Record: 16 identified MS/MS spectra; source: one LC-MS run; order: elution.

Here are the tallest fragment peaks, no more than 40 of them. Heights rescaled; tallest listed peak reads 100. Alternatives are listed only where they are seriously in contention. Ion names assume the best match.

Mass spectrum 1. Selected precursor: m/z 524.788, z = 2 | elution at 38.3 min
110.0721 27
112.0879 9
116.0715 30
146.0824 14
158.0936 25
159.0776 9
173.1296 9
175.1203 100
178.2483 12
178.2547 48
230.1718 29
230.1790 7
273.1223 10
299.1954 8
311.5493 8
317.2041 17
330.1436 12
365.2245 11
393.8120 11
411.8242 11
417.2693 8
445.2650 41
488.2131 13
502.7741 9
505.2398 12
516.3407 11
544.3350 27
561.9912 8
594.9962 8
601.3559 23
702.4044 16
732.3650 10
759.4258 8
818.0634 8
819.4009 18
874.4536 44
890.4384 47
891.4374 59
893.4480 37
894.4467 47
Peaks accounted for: y1 at 175.1203; b7 at 874.4536; b2 at 445.2650; whole tag at 230.1718; b3 at 544.3350; y1-NH3 at 158.0936; b4 at 601.3559; b1 at 317.2041; b5 at 702.4044; y5-NH3 at 488.2131; y3-NH3 at 330.1436; y5 at 505.2398; a3 at 516.3407; y7 at 732.3650; y2-NH3 at 273.1223; imm. R-NH3 at 112.0879; int(GT) at 159.0776; b6 at 759.4258; a2 at 417.2693
Shortlist:
1) (tmt)-SQVGTGDR - 0.99

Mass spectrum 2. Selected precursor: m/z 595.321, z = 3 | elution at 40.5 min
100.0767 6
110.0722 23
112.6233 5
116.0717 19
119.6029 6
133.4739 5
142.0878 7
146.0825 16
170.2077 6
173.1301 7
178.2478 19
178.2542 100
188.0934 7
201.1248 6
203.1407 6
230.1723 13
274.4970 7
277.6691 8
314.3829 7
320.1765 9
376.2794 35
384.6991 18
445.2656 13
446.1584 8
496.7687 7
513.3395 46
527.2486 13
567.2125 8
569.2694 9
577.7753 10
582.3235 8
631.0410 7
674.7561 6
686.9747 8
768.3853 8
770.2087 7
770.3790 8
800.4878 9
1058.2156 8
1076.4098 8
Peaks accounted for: y2 at 513.3395; y1 at 376.2794; imm. H at 110.0722; b5(2+) at 384.6991; whole tag at 230.1723; b2 at 445.2656; b8-H2O(2+) at 527.2486; b9-H2O(2+) at 577.7753; y5 at 800.4878; b4(2+) at 320.1765; b5 at 768.3853; b3 at 582.3235
Shortlist:
1) (tmt)-SQHGESESTVHK(tmt) - 0.90

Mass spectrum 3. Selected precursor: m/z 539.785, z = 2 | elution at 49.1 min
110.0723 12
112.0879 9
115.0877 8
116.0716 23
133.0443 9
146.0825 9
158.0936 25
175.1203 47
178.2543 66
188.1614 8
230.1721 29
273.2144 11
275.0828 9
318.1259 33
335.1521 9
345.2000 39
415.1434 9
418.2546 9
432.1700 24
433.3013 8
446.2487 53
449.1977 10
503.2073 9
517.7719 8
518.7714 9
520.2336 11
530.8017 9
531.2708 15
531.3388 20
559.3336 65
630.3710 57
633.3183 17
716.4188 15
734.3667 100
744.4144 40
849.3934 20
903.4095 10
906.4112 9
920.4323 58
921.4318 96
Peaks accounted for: y6 at 734.3667; b3 at 559.3336; b4 at 630.3710; b2 at 446.2487; y1 at 175.1203; b5 at 744.4144; b1 at 345.2000; y2-NH3 at 318.1259; whole tag at 230.1721; y1-NH3 at 158.0936; y3-NH3 at 432.1700; a3 at 531.3388; y5 at 633.3183; parent-NH3(2+) at 531.2708; a5 at 716.4188; y4 at 520.2336; y3 at 449.1977; imm. R-NH3 at 112.0879; a2 at 418.2546; int(NC(cam)) at 275.0828; y2 at 335.1521; y4-NH3 at 503.2073; imm. C(cam) at 133.0443
Shortlist:
1) (tmt)-DTLANC(cam)R - 0.99

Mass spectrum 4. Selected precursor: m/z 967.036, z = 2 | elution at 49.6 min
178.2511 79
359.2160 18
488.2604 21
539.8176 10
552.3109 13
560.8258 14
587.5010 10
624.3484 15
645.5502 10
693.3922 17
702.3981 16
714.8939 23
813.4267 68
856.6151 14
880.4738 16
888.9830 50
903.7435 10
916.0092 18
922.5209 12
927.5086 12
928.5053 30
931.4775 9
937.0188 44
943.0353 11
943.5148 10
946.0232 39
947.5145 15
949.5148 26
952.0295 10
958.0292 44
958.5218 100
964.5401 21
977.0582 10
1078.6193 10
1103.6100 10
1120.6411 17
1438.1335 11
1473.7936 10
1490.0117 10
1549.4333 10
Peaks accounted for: parent-NH3(2+) at 958.5218; b5 at 813.4267; parent-H2O(2+) at 958.0292; y13-NH3(2+) at 714.8939; y9 at 964.5401; b2 at 488.2604; b1 at 359.2160; y10 at 1120.6411; y6 at 624.3484; y9-NH3 at 947.5145; y10(2+) at 560.8258; y10-NH3(2+) at 552.3109; y10-NH3 at 1103.6100
Shortlist:
1) (tmt)-EEPIDRPSRPSPAPR - 0.90

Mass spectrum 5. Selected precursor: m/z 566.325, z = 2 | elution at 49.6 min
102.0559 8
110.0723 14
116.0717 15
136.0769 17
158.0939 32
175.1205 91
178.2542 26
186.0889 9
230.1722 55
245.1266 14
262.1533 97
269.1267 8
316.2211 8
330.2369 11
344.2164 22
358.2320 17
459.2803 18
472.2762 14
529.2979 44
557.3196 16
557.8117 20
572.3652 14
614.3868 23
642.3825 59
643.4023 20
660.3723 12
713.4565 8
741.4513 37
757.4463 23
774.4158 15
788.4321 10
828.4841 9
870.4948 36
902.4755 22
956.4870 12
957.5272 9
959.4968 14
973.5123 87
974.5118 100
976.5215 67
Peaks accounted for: y2 at 262.1533; y1 at 175.1205; b4 at 642.3825; whole tag at 230.1722; b3 at 529.2979; b5 at 741.4513; b6 at 870.4948; y1-NH3 at 158.0939; a4 at 614.3868; b1 at 344.2164; parent-NH3(2+) at 557.8117; parent-H2O(2+) at 557.3196; y2-NH3 at 245.1266; b2 at 472.2762; y6 at 660.3723; y7 at 788.4321; b7 at 957.5272; int(QG) at 186.0889; imm. E at 102.0559; a5 at 713.4565; a1 at 316.2211
Shortlist:
1) (tmt)-NQGIVESR - 0.99

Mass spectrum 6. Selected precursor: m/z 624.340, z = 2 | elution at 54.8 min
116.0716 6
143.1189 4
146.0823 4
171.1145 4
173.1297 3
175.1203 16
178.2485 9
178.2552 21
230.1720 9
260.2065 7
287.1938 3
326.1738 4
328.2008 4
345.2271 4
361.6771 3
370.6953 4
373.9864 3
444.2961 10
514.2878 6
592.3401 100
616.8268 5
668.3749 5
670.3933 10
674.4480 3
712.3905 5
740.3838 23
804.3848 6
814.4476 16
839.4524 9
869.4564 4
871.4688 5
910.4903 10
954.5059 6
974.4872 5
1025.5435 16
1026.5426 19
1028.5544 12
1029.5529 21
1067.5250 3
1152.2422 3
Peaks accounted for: parent-CH4SO(2+) at 592.3401; b6-CH4SO at 740.3838; y1 at 175.1203; y8 at 814.4476; y4 at 444.2961; b8-CH4SO at 910.4903; y6 at 670.3933; whole tag at 230.1720; b7-CH4SO at 839.4524; b4-CH4SO at 514.2878; b6 at 804.3848; b8 at 974.4872; int(PEV) at 326.1738; y3 at 345.2271; y3-NH3 at 328.2008; b1 at 287.1938
Shortlist:
1) (tmt)-GM(ox)GSPEVAVR - 0.99

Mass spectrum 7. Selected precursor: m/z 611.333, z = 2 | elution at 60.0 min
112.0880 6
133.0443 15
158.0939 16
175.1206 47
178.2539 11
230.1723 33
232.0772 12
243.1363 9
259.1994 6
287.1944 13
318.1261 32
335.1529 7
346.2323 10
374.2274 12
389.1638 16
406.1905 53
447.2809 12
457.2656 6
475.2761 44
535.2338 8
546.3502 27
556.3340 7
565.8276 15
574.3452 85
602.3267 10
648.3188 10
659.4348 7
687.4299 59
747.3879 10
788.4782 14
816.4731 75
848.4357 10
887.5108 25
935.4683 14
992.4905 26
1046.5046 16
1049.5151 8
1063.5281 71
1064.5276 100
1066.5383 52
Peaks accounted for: b4 at 574.3452; b6 at 816.4731; b5 at 687.4299; y3 at 406.1905; y1 at 175.1206; b3 at 475.2761; whole tag at 230.1723; y2-NH3 at 318.1261; a4 at 546.3502; b7 at 887.5108; y3-NH3 at 389.1638; y1-NH3 at 158.0939; imm. C(cam) at 133.0443; a6 at 788.4782; y8 at 935.4683; b1 at 287.1944; b2 at 374.2274; int(AC(cam)) at 232.0772; a3 at 447.2809; y5 at 648.3188; y6 at 747.3879; a2 at 346.2323; parent-H2O(2+) at 602.3267; y7 at 848.4357; int(LE) at 243.1363; y4 at 535.2338; a5 at 659.4348; y2 at 335.1529; b4-H2O at 556.3340; b3-H2O at 457.2656; a1 at 259.1994; imm. R-NH3 at 112.0880
Shortlist:
1) (tmt)-GSTVLEAC(cam)R - 0.99

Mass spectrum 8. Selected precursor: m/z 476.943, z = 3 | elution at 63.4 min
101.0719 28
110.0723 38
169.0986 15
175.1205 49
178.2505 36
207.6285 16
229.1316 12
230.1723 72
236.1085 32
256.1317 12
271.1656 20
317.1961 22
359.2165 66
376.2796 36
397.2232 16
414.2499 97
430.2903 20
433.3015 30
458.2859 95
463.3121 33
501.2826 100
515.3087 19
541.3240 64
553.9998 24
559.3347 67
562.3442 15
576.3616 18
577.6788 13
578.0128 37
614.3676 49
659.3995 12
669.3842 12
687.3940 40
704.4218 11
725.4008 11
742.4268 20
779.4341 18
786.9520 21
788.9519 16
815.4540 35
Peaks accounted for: y5 at 501.2826; y4 at 414.2499; b2 at 458.2859; whole tag at 230.1723; b3 at 559.3347; b1 at 359.2165; b3-H2O at 541.3240; y1 at 175.1205; y6 at 614.3676; b4 at 687.3940; b5 at 815.4540; imm. Q at 101.0719; y3 at 317.1961; y7 at 742.4268; a2 at 430.2903; y4-NH3 at 397.2232; y4(2+) at 207.6285; int(PA) at 169.0986; y2-NH3 at 229.1316; a4 at 659.3995; int(SPA) at 256.1317; b4-H2O at 669.3842; y7-NH3 at 725.4008
Shortlist:
1) (tmt)-EVTQQLSPAAR - 0.99

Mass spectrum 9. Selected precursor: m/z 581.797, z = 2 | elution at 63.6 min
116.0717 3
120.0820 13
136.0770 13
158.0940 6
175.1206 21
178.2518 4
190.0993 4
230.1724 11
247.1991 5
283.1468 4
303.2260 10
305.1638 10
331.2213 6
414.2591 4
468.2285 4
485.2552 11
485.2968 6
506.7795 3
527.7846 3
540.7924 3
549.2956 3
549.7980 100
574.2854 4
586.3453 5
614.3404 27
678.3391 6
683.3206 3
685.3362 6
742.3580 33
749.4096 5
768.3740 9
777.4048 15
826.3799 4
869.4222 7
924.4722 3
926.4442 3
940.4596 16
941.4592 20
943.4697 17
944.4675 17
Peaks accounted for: y1 at 175.1206; imm. Y at 136.0770; imm. F at 120.0820; whole tag at 230.1724; a1 at 303.2260; y2-NH3 at 305.1638; y1-NH3 at 158.0940; b1 at 331.2213; y5 at 685.3362; b6-CH4SO at 924.4722
Shortlist:
1) (tmt)-TM(ox)EYAFR - 0.90
2) (tmt)-TM(ox)EAYFR - 0.05

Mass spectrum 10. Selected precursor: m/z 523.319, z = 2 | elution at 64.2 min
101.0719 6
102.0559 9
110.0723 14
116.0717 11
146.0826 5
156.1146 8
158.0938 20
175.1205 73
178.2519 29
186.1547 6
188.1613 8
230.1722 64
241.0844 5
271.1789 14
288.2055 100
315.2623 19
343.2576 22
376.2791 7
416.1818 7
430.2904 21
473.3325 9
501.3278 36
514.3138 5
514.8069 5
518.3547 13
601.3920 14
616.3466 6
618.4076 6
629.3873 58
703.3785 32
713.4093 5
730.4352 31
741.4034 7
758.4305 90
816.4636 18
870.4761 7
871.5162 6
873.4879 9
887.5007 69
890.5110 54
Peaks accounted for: y2 at 288.2055; b5 at 758.4305; y1 at 175.1205; whole tag at 230.1722; b4 at 629.3873; b3 at 501.3278; y6 at 703.3785; a5 at 730.4352; b1 at 343.2576; b2 at 430.2904; y1-NH3 at 158.0938; a1 at 315.2623; a4 at 601.3920; y2-NH3 at 271.1789; a3 at 473.3325; imm. E at 102.0559; int(SAQE) at 416.1818; b5-NH3 at 741.4034; b6 at 871.5162; y5 at 616.3466; imm. Q at 101.0719; parent-H2O(2+) at 514.3138; parent-NH3(2+) at 514.8069
Shortlist:
1) (tmt)-LSAQEIR - 0.99

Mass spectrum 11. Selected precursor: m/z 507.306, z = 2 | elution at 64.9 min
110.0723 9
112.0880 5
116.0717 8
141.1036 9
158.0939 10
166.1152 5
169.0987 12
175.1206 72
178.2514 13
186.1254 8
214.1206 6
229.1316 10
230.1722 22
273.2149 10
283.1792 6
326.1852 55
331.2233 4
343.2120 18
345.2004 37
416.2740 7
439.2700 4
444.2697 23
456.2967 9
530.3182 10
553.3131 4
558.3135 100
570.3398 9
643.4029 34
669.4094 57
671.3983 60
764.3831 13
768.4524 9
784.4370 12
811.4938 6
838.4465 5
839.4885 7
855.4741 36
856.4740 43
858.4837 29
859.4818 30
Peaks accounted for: b3 at 558.3135; y1 at 175.1206; b4 at 671.3983; y6 at 669.4094; y3-NH3 at 326.1852; b1 at 345.2004; a4 at 643.4029; b2 at 444.2697; whole tag at 230.1722; y3 at 343.2120; int(PA) at 169.0987; a3 at 530.3182; y1-NH3 at 158.0939; y2-NH3 at 229.1316; int(PA-CO) at 141.1036; y5 at 570.3398; b5 at 768.4524; y4 at 456.2967; int(VN-CO) at 186.1254; b6 at 839.4885; a2 at 416.2740; int(VN) at 214.1206; a6 at 811.4938; imm. R-NH3 at 112.0880; y5-NH3 at 553.3131; y4-NH3 at 439.2700
Shortlist:
1) (tmt)-DVNLPAR - 0.99

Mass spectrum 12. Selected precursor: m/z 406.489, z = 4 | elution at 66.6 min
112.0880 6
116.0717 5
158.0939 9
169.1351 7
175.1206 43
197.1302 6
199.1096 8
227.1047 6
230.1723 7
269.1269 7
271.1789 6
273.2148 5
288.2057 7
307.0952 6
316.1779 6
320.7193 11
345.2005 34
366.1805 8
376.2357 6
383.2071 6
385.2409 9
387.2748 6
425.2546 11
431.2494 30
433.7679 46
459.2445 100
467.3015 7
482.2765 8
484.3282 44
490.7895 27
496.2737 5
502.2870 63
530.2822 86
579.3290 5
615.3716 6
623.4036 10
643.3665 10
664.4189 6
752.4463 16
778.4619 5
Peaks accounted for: b2 at 459.2445; b3 at 530.2822; a3 at 502.2870; y7(2+) at 433.7679; y4 at 484.3282; y1 at 175.1206; b1 at 345.2005; a2 at 431.2494; y8(2+) at 490.7895; y6-NH3 at 752.4463; y7-NH3(2+) at 425.2546; y5(2+) at 320.7193; y5-NH3 at 623.4036; b4 at 643.3665; y6(2+) at 385.2409; y1-NH3 at 158.0939; int(PE-CO) at 199.1096; y8-NH3(2+) at 482.2765; y2 at 288.2057; whole tag at 230.1723; int(PV-CO) at 169.1351; y4-NH3 at 467.3015; y2-NH3 at 271.1789; int(PE) at 227.1047; int(PV) at 197.1302; int(PER) at 383.2071; imm. R-NH3 at 112.0880; y6-H2O(2+) at 376.2357; a4 at 615.3716; y3 at 387.2748; int(PERPV) at 579.3290
Shortlist:
1) (tmt)-DNALNPERPVLR - 0.99

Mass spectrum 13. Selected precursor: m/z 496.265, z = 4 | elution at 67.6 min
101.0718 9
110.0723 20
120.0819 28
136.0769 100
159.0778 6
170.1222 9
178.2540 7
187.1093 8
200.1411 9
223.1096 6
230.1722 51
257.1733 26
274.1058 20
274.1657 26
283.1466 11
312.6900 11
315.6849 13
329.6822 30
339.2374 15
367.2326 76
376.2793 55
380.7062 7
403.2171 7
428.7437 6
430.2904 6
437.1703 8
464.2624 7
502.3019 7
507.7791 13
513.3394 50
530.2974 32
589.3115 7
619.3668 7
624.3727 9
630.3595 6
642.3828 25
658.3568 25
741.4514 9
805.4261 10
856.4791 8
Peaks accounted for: imm. Y at 136.0769; b1 at 367.2326; y1 at 376.2793; whole tag at 230.1722; y2 at 513.3394; b2 at 530.2974; b3(2+) at 329.6822; imm. F at 120.0819; y2(2+) at 257.1733; y3 at 642.3828; b3 at 658.3568; int(SAD) at 274.1058; imm. H at 110.0723; a1 at 339.2374; y7(2+) at 507.7791; y3-H2O(2+) at 312.6900; b4 at 805.4261; imm. Q at 101.0718; y3-H2O at 624.3727; y4 at 741.4514; y5 at 856.4791; int(YSAD) at 437.1703; a2 at 502.3019; b4(2+) at 403.2171; y6(2+) at 464.2624; y8(2+) at 589.3115; y5(2+) at 428.7437; int(SA) at 159.0778; a3 at 630.3595
Shortlist:
1) (tmt)-HYQFYSADVEHK(tmt) - 0.99

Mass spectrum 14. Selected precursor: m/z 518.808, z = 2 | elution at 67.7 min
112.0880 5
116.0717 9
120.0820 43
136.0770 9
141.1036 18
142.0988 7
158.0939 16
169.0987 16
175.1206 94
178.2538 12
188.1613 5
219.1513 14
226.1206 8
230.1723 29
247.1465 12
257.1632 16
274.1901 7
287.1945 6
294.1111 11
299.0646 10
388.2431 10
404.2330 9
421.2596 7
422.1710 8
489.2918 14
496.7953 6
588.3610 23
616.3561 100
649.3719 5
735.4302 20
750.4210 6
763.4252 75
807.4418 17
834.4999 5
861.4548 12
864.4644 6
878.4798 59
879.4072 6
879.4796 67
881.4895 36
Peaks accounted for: b4 at 616.3561; y1 at 175.1206; b5 at 763.4252; imm. F at 120.0820; whole tag at 230.1723; a4 at 588.3610; a5 at 735.4302; y1-NH3 at 158.0939; y2-NH3 at 257.1632; int(VF-CO) at 219.1513; a3 at 489.2918; int(VF) at 247.1465; b2 at 388.2431; y3-NH3 at 404.2330; y3 at 421.2596; y2 at 274.1901; b1 at 287.1945; y6 at 750.4210; imm. R-NH3 at 112.0880; y5 at 649.3719
Shortlist:
1) (tmt)-GTEVFVR - 0.95

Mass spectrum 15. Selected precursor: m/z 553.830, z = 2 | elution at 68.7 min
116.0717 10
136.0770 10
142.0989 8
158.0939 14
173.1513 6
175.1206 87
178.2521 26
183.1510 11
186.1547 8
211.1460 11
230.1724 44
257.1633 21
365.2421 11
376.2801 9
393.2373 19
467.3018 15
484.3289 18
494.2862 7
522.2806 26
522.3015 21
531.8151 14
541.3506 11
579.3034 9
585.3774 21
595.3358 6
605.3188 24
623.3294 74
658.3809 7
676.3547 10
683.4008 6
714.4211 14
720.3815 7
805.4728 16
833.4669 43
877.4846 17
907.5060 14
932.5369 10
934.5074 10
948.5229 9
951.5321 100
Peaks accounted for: y1 at 175.1206; b3 at 623.3294; whole tag at 230.1724; b5 at 833.4669; b2 at 522.2806; b3-H2O at 605.3188; y5 at 585.3774; y2-NH3 at 257.1633; b1 at 393.2373; y4 at 484.3289; a5 at 805.4728; y4-NH3 at 467.3018; y6 at 714.4211; y1-NH3 at 158.0939; a1 at 365.2421; int(PI-CO) at 183.1510; int(PI) at 211.1460; b6 at 932.5369; imm. Y at 136.0770; b4 at 720.3815; a2 at 494.2862; a3 at 595.3358
Shortlist:
1) (tmt)-YETPIVR - 0.99

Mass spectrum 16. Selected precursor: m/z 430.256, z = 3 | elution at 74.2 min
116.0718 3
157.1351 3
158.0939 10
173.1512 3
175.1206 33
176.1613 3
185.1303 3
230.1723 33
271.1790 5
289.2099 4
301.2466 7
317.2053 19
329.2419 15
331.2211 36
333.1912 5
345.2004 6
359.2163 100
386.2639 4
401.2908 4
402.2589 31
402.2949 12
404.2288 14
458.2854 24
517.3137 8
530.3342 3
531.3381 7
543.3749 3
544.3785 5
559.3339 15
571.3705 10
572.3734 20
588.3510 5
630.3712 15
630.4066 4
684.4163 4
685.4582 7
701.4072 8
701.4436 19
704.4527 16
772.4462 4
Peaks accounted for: y1 at 175.1206; whole tag at 230.1723; b3 at 559.3339; b1 at 329.2419; b4 at 630.3712; y4 at 404.2288; a2 at 402.2949; y1-NH3 at 158.0939; b5 at 701.4072; y5 at 517.3137; a3 at 531.3381; a1 at 301.2466; y3 at 333.1912; y6 at 588.3510; b6 at 772.4462
Shortlist:
1) (tmt)-VTEAAALASAR - 0.98

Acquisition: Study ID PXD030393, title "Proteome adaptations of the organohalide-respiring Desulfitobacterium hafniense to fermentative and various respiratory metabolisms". Origin (species): Desulfitobacterium hafniense DCB-2. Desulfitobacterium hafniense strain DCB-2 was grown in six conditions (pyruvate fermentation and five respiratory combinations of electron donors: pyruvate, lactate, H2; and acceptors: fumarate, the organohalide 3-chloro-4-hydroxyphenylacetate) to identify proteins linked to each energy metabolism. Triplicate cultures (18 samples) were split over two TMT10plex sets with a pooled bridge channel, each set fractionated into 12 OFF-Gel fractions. Experimental condition: strain: DCB-2; material: cells; extract: OFF-Gel peptide fraction; fraction: 08. Digestion protease: trypsin. The mass spectrometer used was Orbitrap Fusion Lumos, with HCD as the fragmentation method.